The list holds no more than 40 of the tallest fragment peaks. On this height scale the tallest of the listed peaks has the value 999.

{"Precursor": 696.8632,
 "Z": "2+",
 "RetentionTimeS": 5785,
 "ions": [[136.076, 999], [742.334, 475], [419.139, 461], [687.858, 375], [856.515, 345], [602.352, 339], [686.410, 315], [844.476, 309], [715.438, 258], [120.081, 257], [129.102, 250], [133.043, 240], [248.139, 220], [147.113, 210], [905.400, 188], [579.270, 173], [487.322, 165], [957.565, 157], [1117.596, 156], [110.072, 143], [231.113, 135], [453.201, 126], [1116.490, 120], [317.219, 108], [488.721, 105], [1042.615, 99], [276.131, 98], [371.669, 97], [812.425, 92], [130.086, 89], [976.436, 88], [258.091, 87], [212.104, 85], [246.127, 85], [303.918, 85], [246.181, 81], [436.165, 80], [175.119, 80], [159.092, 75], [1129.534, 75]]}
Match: QFC[+57.0215]LELN[+0.9840]GLAVK, very high, 99%
Mass error: -0.0 ppm | Backbone bonds with an ion: 9 of 11 | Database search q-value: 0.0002 | Source protein: MOB-like protein phocein (Mob4, Q6PEB6) | Observed mass: 1391.712 Da
Annotation: 120.08 = immonium F | 129.10 = y1-H2O | 130.09 = y1-NH3 | 133.04 = immonium C(cam) | 147.11 = y1 | 246.18 = y2 | 248.14 = a2 | 276.13 = b2 | 317.22 = y3 | 419.14 = b3-NH3 | 436.17 = b3 | 487.32 = y5 | 602.35 = y6 | 687.86 = prec-H2O^2 | 715.44 = y7 | 844.48 = y8 | 957.57 = y9 | 1117.60 = y10 | 1129.53 = b10-H2O

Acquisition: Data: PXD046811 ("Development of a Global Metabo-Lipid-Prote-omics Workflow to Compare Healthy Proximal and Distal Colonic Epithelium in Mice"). The biological material was derived from Mus musculus. The sample: genotype: wild type; health: healthy. For digestion, trypsin was used. For these measurements the instrument was Q Exactive HF-X and fragmentation was done by HCD.